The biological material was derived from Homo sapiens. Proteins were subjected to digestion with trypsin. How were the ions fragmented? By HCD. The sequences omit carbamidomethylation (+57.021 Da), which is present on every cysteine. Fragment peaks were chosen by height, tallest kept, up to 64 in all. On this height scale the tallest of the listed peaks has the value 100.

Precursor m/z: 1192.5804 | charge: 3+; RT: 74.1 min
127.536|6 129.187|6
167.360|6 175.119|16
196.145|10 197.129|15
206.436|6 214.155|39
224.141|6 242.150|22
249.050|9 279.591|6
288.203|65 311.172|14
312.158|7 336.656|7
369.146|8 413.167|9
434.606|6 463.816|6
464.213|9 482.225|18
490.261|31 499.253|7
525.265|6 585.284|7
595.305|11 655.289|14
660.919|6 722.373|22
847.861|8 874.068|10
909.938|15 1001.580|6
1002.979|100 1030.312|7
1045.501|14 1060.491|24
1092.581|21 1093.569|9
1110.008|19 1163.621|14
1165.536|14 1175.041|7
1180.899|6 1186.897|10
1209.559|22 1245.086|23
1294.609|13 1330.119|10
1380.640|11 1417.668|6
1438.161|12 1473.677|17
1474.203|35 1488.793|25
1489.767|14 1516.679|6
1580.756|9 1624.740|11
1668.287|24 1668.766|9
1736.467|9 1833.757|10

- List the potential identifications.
  QISSTLADTAVAAQVN(deam)GEPYDLERPLETDSDLR (secure)

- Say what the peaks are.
  y1 175.119
a2 214.155
b2-H2O 224.141
b2 242.150
y2 288.203
b3-H2O 311.172
b3-NH3 312.158
y4 490.261
b5-H2O 499.253
y12++ 722.373
y15++ 909.938
y17++ 1002.979
y9 1045.501
y18++ 1060.491
y19++ 1110.008
y20-NH3++ 1165.536
precursor-NH3+++ 1186.897
y21++ 1209.559
y22++ 1245.086
y23++ 1294.609
y24++ 1330.119
y25++ 1380.640
y26++ 1438.161
y27++ 1473.677
y29++ 1580.756